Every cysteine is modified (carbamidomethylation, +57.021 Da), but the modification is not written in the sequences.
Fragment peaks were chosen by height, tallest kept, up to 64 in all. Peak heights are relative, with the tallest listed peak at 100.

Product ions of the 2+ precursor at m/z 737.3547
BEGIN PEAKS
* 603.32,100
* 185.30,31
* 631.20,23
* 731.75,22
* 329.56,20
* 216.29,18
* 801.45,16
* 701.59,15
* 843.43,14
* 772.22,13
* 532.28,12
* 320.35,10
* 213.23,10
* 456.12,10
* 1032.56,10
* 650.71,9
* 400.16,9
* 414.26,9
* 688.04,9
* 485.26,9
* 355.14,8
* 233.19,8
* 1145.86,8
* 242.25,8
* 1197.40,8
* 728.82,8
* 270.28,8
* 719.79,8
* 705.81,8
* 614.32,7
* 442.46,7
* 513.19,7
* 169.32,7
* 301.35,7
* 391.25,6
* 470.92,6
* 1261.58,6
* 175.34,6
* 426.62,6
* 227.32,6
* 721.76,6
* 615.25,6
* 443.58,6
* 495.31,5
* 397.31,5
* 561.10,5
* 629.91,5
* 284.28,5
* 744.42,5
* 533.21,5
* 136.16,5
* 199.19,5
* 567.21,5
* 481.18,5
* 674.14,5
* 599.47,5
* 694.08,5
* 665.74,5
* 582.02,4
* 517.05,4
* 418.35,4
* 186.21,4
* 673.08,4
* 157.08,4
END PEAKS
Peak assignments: y3 485.26 | y4 614.32 | y7 843.43 | y11 1261.58 | y12²⁺ 688.04 | b2 213.23 | b3 270.28 | b5 532.28 | y1-H2O 157.08 | a2 185.30 | a3 242.25 | b6 or y11²⁺ 631.20 | immonium Y 136.16 | b5+i 533.21
What it could be:
  VIGM[Oxidation]DVAASEFYR, firm, 99%
Backbone bonds with an ion: 7 of 12
Cleavage: one end was not made by the enzyme

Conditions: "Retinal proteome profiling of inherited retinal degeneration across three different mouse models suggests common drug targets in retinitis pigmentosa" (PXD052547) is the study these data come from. The sample is from Mus musculus. Sample conditions: material: retina; genotype: RhoP23H/WT heterozygous; health: retinitis pigmentosa model (autosomal dominant). The digestion used trypsin. Spectra were recorded on Orbitrap Fusion Lumos using HCD fragmentation. Fragment m/z values are accurate only to about 0.5.